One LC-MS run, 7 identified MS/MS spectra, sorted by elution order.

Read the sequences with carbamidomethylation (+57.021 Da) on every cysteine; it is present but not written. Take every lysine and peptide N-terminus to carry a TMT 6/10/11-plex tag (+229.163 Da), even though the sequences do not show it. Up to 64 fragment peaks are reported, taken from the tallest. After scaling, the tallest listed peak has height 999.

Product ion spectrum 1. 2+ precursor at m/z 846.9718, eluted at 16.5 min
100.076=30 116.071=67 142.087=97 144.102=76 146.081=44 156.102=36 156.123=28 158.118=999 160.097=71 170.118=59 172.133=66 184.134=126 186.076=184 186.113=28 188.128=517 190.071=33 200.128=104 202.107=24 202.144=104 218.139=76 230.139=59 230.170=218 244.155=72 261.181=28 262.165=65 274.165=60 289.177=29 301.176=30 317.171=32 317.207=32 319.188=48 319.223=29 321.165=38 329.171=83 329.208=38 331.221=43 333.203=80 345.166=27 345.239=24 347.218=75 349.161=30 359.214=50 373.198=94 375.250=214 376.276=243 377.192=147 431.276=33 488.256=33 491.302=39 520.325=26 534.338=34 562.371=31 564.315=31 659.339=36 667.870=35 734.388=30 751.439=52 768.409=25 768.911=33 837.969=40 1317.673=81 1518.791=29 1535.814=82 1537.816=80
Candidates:
  EENKGGEDK - 0.90
Modifications: only the fixed ones; Precursor error: -0.5 ppm; Bond coverage: 5 of 8; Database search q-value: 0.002; Observed mass: 1691.929 Da; Stretches of unproven order: N3-K4, G5-E7
Interpreted peaks: 376.276 y1 | 230.170 cleaved tag | 1317.673 b8 | 359.214 b1 | 331.221 a1 | 837.969 precursor-H2O 2+ | 491.302 y2 | 659.339 b8 2+ | 667.870 y8 2+ | 488.256 b2 | 734.388 y5

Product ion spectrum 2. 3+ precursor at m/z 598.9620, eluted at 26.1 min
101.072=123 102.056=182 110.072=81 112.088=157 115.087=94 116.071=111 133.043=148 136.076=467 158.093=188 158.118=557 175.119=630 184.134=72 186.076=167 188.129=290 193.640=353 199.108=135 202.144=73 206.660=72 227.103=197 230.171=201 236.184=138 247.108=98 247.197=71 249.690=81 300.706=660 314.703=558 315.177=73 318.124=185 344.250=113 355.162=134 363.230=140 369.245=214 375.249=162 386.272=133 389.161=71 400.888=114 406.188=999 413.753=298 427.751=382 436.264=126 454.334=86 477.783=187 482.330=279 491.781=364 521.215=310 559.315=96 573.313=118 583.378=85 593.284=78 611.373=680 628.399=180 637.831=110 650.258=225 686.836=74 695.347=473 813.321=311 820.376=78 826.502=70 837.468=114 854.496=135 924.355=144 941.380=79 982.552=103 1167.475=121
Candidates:
  RLEPEQYEDACR - 0.99
Modifications: only the fixed ones; Precursor error: +4.0 ppm; Bond coverage: 9 of 11; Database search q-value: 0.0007; Observed mass: 1793.864 Da; Stretches of unproven order: L2-E3, A10-C11
Interpreted peaks: 406.188 y3 | 611.373 b3-NH3 | 175.119 y1 | 314.703 b3 2+ | 695.347 b9 2+ | 136.076 imm Y | 427.751 b5 2+ | 491.781 b6 2+ | 193.640 b1 2+ | 813.321 y6 | 521.215 y4 | 482.330 b2-NH3 | 650.258 y5 | 230.171 cleaved tag | 227.103 internal EP | 158.093 y1-NH3 | 318.124 y2-NH3 | 102.056 imm E | 628.399 b3 | 112.088 imm R-NH3 | 133.043 imm C(cam) | 924.355 y7-NH3 | 363.230 b4 2+ | 199.108 internal EP-CO | 854.496 b5 | 355.162 internal PEQ | 386.272 b1 | 101.072 imm Q | 1167.475 y9 | 573.313 b7 2+ | 837.468 b5-NH3 | 637.831 b8 2+ | 982.552 b6 | 941.380 y7 | 593.284 precursor-NH3 3+ | 686.836 b9-NH3 2+ | 389.161 y3-NH3 | 826.502 a5

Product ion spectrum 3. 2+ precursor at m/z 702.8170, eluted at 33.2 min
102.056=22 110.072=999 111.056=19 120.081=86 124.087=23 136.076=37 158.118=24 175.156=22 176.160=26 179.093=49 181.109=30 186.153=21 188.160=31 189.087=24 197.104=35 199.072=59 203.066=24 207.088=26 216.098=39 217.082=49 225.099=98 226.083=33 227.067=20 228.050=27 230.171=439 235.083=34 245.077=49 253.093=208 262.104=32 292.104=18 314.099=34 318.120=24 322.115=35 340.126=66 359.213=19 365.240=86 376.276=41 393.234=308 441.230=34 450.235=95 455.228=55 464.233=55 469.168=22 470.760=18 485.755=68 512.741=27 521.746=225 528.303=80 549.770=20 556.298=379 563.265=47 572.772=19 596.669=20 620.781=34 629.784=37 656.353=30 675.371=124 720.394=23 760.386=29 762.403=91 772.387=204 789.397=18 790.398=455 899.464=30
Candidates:
  YYFSHDTNE - 0.95
Modifications: only the fixed ones; Precursor error: -0.1 ppm; Bond coverage: 6 of 8; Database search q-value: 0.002; Observed mass: 1403.619 Da; Stretches of unproven order: F3-S4, N8-E9
Interpreted peaks: 110.072 imm H | 790.398 b4 | 230.171 cleaved tag | 556.298 b2 | 393.234 b1 | 521.746 b6 2+ | 253.093 internal HD | 772.387 b4-H2O | 675.371 a3 | 225.099 internal SH | 762.403 a4 | 365.240 a1 | 120.081 imm F | 528.303 a2 | 340.126 internal SHD | 199.072 internal DT-H2O | 464.233 b5 2+ | 455.228 b5-H2O 2+ | 217.082 internal DT | 245.077 y2-NH3 | 563.265 b7-H2O 2+ | 216.098 internal TN | 136.076 imm Y | 197.104 internal SH-CO | 322.115 internal SHD-H2O | 620.781 b8-NH3 2+ | 262.104 y2 | 512.741 b6-H2O 2+ | 207.088 internal SH-H2O | 189.087 internal DT-CO | 102.056 imm E

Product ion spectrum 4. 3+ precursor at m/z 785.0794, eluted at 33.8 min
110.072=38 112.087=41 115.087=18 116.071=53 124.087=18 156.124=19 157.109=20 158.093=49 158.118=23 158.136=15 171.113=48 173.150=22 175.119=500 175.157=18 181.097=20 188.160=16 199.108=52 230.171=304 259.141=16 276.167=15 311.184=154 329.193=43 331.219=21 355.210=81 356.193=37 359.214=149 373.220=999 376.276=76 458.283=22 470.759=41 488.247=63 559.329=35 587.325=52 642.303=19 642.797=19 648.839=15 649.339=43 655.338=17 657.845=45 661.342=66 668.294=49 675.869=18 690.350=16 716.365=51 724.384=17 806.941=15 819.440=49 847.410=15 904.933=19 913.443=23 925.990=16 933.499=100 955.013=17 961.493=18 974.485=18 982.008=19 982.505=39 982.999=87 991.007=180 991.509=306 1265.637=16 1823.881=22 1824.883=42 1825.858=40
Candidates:
  EVEEYKNFRPDDPTR - 0.99
Modifications: only the fixed ones; Precursor error: +2.0 ppm; Bond coverage: 9 of 14; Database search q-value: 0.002; Observed mass: 2352.216 Da; Stretches of unproven order: Y5-N7, F8-D11
Interpreted peaks: 373.220 y3 | 175.119 y1 | 991.509 b12 2+ isotope | 230.171 cleaved tag | 991.007 b12 2+ | 359.214 b1 | 933.499 b11 2+ | 982.999 b12-H2O 2+ 2nd isotope | 355.210 y3-H2O | 488.247 y4 | 199.108 internal PT | 587.325 b3 | 716.365 b4 | 819.440 y11 2+ | 158.093 y1-NH3 | 171.113 internal PT-CO | 112.087 imm R-NH3 | 982.505 b12-H2O 2+ isotope | 356.193 y3-NH3 | 559.329 a3 | 458.283 b2 | 331.219 a1 | 157.109 y1-H2O | 181.097 internal PT-H2O | 982.008 b12-H2O 2+ | 675.869 b7 2+ | 259.141 y2-NH3 | 276.167 y2

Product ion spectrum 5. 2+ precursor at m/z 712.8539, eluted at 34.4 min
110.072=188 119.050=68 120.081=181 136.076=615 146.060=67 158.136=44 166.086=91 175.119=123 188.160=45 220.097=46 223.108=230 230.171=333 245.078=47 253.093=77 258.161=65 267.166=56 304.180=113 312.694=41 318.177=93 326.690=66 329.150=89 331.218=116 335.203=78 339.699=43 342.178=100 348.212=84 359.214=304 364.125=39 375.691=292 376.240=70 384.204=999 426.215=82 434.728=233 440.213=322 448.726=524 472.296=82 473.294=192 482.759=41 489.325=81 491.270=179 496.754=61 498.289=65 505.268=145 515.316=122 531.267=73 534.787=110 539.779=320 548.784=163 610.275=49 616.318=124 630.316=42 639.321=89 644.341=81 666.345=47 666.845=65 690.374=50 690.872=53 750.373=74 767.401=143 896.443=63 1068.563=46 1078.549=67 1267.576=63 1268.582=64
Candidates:
  ERHDELSYF - 0.99
Modifications: only the fixed ones; Precursor error: -0.2 ppm; Bond coverage: 7 of 8; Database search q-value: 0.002; Observed mass: 1423.693 Da; Stretches of unproven order: H3-D4
Interpreted peaks: 384.204 b4 2+ | 136.076 imm Y | 448.726 b5 2+ | 230.171 cleaved tag | 440.213 b5-NH3 2+ | 539.779 b7-H2O 2+ | 359.214 b1 | 375.691 b4-NH3 2+ | 110.072 imm H | 120.081 imm F | 548.784 b7 2+ | 505.268 b6 2+ | 767.401 b4 | 515.316 b2 | 331.218 a1 | 166.086 y1 | 329.150 y2 | 253.093 internal HD | 750.373 b4-NH3 | 1078.549 b7-H2O | 498.289 b2-NH3 | 896.443 b5 | 496.754 b6-NH3 2+ | 245.078 internal DE | 630.316 b8 2+

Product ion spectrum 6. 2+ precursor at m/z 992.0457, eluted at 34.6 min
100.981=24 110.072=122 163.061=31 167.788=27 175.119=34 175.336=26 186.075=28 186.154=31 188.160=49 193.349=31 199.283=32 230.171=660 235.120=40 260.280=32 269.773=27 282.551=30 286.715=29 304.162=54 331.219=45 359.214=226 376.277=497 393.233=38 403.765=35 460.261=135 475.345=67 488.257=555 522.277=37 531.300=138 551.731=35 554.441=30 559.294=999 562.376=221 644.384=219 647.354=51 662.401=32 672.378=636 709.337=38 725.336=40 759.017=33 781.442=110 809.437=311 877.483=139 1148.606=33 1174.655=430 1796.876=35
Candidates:
  EEAIHPSLGEESVK - 0.99
Modifications: only the fixed ones; Precursor error: +2.1 ppm; Bond coverage: 9 of 13; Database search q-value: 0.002; Observed mass: 1982.077 Da; Stretches of unproven order: P6-L8, G9-E11
Interpreted peaks: 559.294 b3 | 230.171 cleaved tag | 672.378 b4 | 488.257 b2 | 376.277 y1 | 1174.655 y9 | 809.437 b5 | 359.214 b1 | 562.376 y3 | 644.384 a4 | 877.483 y6 | 531.300 a3 | 460.261 a2 | 110.072 imm H | 781.442 a5 | 475.345 y2 | 647.354 y10-H2O 2+ | 331.219 a1 | 235.120 internal HP

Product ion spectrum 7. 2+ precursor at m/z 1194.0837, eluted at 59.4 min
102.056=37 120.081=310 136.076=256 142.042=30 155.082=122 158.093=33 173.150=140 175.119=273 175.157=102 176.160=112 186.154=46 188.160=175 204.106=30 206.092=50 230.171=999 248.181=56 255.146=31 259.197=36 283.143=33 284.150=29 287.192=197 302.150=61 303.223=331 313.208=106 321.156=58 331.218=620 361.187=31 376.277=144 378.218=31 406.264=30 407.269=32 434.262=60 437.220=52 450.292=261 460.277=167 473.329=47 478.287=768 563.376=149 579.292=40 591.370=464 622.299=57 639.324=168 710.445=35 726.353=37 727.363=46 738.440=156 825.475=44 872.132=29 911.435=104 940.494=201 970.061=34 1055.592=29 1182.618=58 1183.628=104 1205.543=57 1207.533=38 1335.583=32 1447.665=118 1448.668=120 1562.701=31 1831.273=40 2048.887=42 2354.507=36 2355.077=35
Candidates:
  TFIFSDLEYMGQSPGFYR - 0.99
Modifications: only the fixed ones; Precursor error: +0.9 ppm; Bond coverage: 11 of 17; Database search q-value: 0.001; Observed mass: 2386.153 Da; Stretches of unproven order: L7-E8, Y9-M10, G11-Q12, P14-Y17
Interpreted peaks: 230.171 cleaved tag | 478.287 b2 | 331.218 b1 | 591.370 b3 | 303.223 a1 | 120.081 imm F | 175.119 y1 | 450.292 a2 | 136.076 imm Y | 940.494 b6 | 639.324 y5 | 460.277 b2-H2O | 738.440 b4 | 563.376 a3 | 155.082 internal PG | 1448.668 y12 isotope | 1447.665 y12 | 911.435 y8 | 302.150 internal PGF | 1182.618 b8 | 321.156 y2-NH3 | 1205.543 y10 | 622.299 y5-NH3 | 825.475 b5 | 102.056 imm E | 726.353 y6 | 710.445 a4 | 158.093 y1-NH3 | 1562.701 y13

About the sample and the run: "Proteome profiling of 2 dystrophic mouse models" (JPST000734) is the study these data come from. The sample was taken from Mus musculus. The sample: strain: C57BL/6 background; material: tibialis anterior muscle; health: mixed: healthy and Duchenne muscular dystrophy models; multiplexed genotypes: wild type, mdx, mdx52 (3 mice each); fraction: IEF fraction 43. Enzymatic digestion was performed using trypsin. The fragmentation method was HCD, and the measurements were made on Q Exactive.